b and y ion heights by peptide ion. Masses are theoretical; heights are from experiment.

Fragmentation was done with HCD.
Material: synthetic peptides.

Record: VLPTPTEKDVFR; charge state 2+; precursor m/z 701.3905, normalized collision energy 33
(175.119,7)(y1) (213.160,12)(b2) (310.213,1)(b3) (322.187,1)(y2) (397.214,1)(y6++)
(421.256,10)(y3) (447.738,4)(y7++) (496.264,100)(y8++) (536.283,5)(y4) (546.788,17)(y9++)
(595.314,57)(y10++) (651.856,12)(y11++) (664.378,8)(y5) (793.420,8)(y6) (894.468,8)(y7)
(981.525,1)(b9) (991.521,58)(y8) (1092.568,8)(y9) (1189.621,43)(y10)

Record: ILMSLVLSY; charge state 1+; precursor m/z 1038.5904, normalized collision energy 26
(227.175,7)(b2) (269.113,6)(y2) (358.216,6)(b3) (445.248,24)(b4) (481.266,4)(y4)
(558.332,45)(b5) (657.400,100)(b6) (770.484,28)(b7) (857.516,17)(b8)

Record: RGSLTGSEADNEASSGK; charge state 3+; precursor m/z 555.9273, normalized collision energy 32
(147.113,13)(y1) (204.134,22)(y2) (258.150,10)(b5++) (291.166,30)(y3) (301.162,4)(b3)
(330.177,8)(b7++) (346.664,4)(y7++) (378.198,50)(y4) (394.698,6)(b8++) (404.178,3)(y8++)
(414.246,41)(b4) (430.217,5)(b9++) (439.696,6)(y9++) (449.235,70)(y5) (487.731,3)(b10++)
(515.294,51)(b5) (544.752,4)(b11++) (572.315,90)(b6) (578.278,39)(y6) (609.273,17)(b12++)
(659.347,63)(b7) (683.310,3)(y14++) (692.321,56)(y7) (731.824,3)(b15++) (788.390,100)(b8)
(807.348,85)(y8) (859.427,18)(b9) (878.385,70)(y9) (974.454,22)(b10) (1007.428,12)(y10)
(1088.497,3)(b11)